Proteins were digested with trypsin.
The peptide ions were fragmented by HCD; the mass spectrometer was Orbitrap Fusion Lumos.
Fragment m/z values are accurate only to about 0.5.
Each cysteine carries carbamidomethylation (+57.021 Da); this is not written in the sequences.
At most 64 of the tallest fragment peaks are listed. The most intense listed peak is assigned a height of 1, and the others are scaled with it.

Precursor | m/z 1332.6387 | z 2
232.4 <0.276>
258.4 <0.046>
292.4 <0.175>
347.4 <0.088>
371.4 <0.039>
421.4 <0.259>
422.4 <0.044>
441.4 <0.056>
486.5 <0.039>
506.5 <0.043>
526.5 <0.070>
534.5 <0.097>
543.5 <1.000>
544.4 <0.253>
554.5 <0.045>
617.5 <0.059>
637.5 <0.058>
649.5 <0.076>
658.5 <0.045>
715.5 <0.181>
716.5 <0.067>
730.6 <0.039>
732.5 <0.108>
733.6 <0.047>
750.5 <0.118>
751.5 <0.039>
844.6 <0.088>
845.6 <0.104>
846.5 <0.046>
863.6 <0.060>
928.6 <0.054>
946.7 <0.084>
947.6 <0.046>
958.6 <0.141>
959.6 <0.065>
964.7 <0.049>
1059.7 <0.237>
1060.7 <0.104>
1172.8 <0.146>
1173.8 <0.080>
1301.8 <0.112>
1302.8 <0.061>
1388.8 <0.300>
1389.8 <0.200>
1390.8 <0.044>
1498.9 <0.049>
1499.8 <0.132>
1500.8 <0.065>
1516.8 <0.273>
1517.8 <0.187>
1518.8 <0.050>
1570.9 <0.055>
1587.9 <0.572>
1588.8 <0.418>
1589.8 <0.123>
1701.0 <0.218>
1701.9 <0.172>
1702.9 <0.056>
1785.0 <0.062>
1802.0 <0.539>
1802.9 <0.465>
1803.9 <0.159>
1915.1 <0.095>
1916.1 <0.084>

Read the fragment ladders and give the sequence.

The precursor ion (m/z 1332.6387, charge 2+) has a neutral mass of 2663.263 Da.

y ions, from the C-terminus, starting at water plus a proton (19.018):
y2 232.4: +213.4 = a mass that would fit G + R, or N + V
y3 347.4: +115.0 = D
y5 543.5: +196.1 = a mass that would fit P + V
y6 658.5: +115.0 = D
y7 715.5: +57.0 = G
y8 844.6: +129.1 = E
y9 958.6: +114.0 = N
y11 1172.8: +214.2 = a mass that would fit D + V, or L/I + T
y12 1301.8: +129.0 = E
y13 1388.8: +87.0 = S
y14 1516.8: +128.0 = K/Q
y15 1587.9: +71.1 = A
y16 1701.0: +113.1 = L/I
y17 1802.0: +101.0 = T
y18 1915.1: +113.1 = L/I
From the last y ion to the whole peptide (MH+): 749.2 = a gap that this step does not resolve

b ladder, starting at 1.007 for a proton, read from the N-terminus:
b2 292.4: +291.4 = a mass that would fit C(+57.02) + M, or K/Q + Y
b3 421.4: +129.0 = E
b4 534.5: +113.1 = L/I
b5 649.5: +115.0 = D
b6 750.5: +101.0 = T
b7 863.6: +113.1 = L/I
b8 964.7: +101.1 = T

The steps fix [291.4 Da]ELDTLTLA(K/Q)SE[214.2 Da]NEGD[196.1 Da]D[213.4 Da], where a mass stands for residues that they leave open. L stands for leucine or isoleucine, which have the same mass.

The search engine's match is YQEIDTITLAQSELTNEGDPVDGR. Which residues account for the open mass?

YQ weighs 291.122, for the gap of 291.4.
LT weighs 214.132, for the gap of 214.2.
PV weighs 196.121, for the gap of 196.1.
GR weighs 213.123, for the gap of 213.4.
The peptide's calculated mass is 2663.256 Da.

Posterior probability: 99%
Explained peaks: 232.4: y2+, 347.4: y3+, 543.5: y5+, 658.5: y6+, 715.5: y7+, 844.6: y8+, 958.6: y9+, 1172.8: y11+, 1301.8: y12+, 1388.8: y13+, 1516.8: y14+, 1587.9: y15+, 1701.0: y16+, 1802.0: y17+, 1915.1: y18+, 292.4: b2+, 421.4: b3+, 534.5: b4+, 649.5: b5+, 750.5: b6+, 863.6: b7+, 964.7: b8+, 526.5: y5-NH3+, 1498.9: y14-H2O+, 1499.8: y14-NH3+, 1570.9: y15-NH3+, 1785.0: y17-NH3+, 732.5: b6-H2O+, 845.6: b7-H2O+, 946.7: b8-H2O+, 506.5: a4+, 1059.7: y10+ or b9-H2O+, 422.4: b3+ isotope, 544.4: y5+ isotope, 716.5: y7+ isotope, 751.5: b6+ isotope, 959.6: y9+ isotope, 1173.8: y11+ isotope, 1302.8: y12+ isotope, 1389.8: y13+ isotope, 1500.8: y14-NH3+ isotope, 1517.8: y14+ isotope, 1588.8: y15+ isotope, 1701.9: y16+ isotope, 1802.9: y17+ isotope, 1916.1: y18+ isotope